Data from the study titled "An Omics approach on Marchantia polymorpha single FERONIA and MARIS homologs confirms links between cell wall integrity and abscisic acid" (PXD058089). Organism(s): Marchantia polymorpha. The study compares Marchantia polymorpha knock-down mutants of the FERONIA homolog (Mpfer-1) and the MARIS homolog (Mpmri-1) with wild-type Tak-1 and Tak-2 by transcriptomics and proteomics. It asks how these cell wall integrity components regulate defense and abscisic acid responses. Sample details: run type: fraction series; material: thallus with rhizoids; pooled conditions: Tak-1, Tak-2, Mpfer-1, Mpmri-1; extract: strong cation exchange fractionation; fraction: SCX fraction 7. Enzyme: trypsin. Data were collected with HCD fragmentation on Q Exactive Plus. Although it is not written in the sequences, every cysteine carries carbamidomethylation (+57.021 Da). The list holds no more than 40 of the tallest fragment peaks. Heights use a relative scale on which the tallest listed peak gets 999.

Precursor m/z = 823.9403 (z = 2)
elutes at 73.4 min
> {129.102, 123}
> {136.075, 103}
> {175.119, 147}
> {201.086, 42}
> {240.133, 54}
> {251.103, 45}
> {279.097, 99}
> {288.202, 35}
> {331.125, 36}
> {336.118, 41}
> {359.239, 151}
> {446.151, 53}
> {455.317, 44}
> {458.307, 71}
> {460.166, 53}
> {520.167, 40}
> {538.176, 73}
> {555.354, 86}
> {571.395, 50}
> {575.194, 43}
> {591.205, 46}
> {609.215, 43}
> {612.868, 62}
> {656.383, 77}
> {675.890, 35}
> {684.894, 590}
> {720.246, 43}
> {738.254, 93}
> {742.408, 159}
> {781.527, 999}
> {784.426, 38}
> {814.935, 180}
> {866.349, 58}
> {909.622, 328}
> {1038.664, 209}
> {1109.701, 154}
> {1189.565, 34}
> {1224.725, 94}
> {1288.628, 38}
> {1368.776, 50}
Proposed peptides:
* YDGSDAEKPLLVAIR (0.99)
Modifications: none; Matched intensity: 92%; Bond coverage: 13 of 14; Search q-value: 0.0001; Stretches of unproven order: P9-L10
Matched peaks: 136.075 imm. Y | 175.119 y1 | 201.086 AE internal | 251.103 a2 | 279.097 b2 | 288.202 y2 | 331.125 GSDA internal | 336.118 b3 | 359.239 y3 | 455.317 y8^2 | 458.307 y4 | 520.167 b5-H2O | 538.176 b5 | 555.354 y10^2 | 571.395 y5 | 591.205 b6-H2O | 609.215 b6 | 612.868 y11^2 | 656.383 y12^2 | 675.890 y13-H2O^2 | 684.894 y13^2 | 720.246 b7-H2O | 738.254 b7 | 742.408 y14^2 | 781.527 y7 | 814.935 parent-H2O^2 | 866.349 b8 | 909.622 y8 | 1038.664 y9 | 1109.701 y10 | 1189.565 b11 | 1224.725 y11 | 1288.628 b12 | 1368.776 y13